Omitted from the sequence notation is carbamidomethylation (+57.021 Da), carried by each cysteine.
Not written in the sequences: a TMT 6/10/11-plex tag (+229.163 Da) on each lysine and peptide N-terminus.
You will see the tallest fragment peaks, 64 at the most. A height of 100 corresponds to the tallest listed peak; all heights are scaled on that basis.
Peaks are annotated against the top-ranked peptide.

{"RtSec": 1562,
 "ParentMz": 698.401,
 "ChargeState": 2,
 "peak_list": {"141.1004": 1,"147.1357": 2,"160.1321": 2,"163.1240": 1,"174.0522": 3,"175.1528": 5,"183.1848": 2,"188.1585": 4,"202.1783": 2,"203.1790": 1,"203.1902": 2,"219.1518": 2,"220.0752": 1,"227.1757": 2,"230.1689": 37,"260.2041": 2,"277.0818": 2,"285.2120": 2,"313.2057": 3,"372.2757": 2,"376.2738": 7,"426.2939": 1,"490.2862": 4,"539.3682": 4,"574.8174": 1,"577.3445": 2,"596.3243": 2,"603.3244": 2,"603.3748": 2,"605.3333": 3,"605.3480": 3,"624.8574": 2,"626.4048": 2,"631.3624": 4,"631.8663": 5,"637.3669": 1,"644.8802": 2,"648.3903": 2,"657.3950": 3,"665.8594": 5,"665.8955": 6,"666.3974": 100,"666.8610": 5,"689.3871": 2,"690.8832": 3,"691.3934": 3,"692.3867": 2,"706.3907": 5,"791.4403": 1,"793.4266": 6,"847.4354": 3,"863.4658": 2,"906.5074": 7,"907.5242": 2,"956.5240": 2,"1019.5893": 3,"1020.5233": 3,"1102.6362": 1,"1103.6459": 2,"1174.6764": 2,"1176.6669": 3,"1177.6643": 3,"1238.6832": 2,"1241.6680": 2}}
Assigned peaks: [(230.17, "cleaved tag"), (376.27, "y1"), (490.29, "b2"), (603.37, "b3"), (605.35, "y3"), (626.40, "b4-CH4SO"), (666.40, "precursor-CH4SO(2+)"), (689.39, "precursor-H2O(2+)"), (706.39, "y4"), (791.44, "b5"), (793.43, "y5"), (906.51, "y6"), (956.52, "b7-CH4SO"), (1019.59, "y7"), (1020.52, "b7")]
Likeliest peptide: M[+15.9949]LLSTNDK
Chance of being right: 90%
Other contenders: none in contention
Calculated mass: 1394.7845 Da
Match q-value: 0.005
Residues the ladder does not order: N6-D7

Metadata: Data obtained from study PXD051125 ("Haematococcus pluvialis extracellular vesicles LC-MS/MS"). Sample conditions: organism: Haematococcus pluvialis; material: extracellular vesicles from culture medium; treatment: high light (350 µmol/m2/s) and sodium acetate (45 mM) stress; extract: exosome protein extraction kit, tryptic peptides; method: TMT labelling, HPLC fractionation, LC-MS/MS. The digesting enzyme was trypsin.